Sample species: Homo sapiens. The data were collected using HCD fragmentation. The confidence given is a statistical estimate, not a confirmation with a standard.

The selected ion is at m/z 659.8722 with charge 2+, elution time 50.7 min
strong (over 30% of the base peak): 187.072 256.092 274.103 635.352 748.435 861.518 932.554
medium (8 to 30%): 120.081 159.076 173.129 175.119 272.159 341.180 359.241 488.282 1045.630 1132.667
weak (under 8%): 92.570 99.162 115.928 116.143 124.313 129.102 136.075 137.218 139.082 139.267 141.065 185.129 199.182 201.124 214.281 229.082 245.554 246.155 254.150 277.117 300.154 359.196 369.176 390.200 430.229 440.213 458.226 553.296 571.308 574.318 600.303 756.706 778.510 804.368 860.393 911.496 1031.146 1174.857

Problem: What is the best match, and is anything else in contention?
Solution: GESLALLFELAR (firm, 99%)

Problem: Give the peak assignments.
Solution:
| m/z | ion |
|---|---|
| 120.081 | imm F |
| 159.076 | a2 |
| 173.129 | int SL-CO |
| 175.119 | y1 |
| 185.129 | int LA |
| 187.072 | b2 |
| 201.124 | int SL |
| 246.155 | y2 |
| 254.150 | int SLA-H2O |
| 256.092 | b3-H2O |
| 272.159 | int SLA |
| 274.103 | b3 |
| 277.117 | int FE |
| 359.241 | y3 |
| 369.176 | b4-H2O |
| 390.200 | int LFE |
| 430.229 | a5 |
| 440.213 | b5-H2O |
| 458.226 | b5 |
| 488.282 | y4 |
| 553.296 | b6-H2O |
| 571.308 | b6 |
| 635.352 | y5 |
| 748.435 | y6 |
| 861.518 | y7 |
| 932.554 | y8 |
| 1045.630 | y9 |
| 1132.667 | y10 |

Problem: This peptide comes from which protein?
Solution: Interferon-related developmental regulator 1 (IFRD1, O00458), residues 287 to 298.

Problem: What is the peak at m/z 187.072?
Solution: The signal at m/z 187.072 corresponds to b2, namely the first 2 residues (GE), charge 1+.

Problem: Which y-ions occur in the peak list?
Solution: y1, y2, y3, y4, y5, y6, y7, y8, y9 and y10.